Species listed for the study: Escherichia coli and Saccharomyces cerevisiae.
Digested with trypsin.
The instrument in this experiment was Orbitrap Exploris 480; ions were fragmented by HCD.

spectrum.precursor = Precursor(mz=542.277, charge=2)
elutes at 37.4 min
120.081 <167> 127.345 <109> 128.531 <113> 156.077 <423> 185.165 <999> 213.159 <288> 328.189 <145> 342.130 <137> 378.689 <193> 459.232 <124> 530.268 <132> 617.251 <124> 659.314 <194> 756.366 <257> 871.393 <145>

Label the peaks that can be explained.
imm F	120.08
y1	156.08
a2	185.17
b2	213.16
b3	328.19
int. DPE	342.13
y7^2	378.69
y4	459.23
y5	530.27
y6	659.31
y7	756.37
y8	871.39

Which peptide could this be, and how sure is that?
* LVDPEAFGVH (confidence 0.99)

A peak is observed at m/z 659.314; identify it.
The ion observed at m/z 659.314 is y6. It represents the last 6 residues (EAFGVH), charge 1+.

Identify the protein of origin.
DNA polymerase III subunit epsilon (dnaQ, P03007, Escherichia coli), residues 57 to 66.

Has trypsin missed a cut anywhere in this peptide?
The peptide contains none.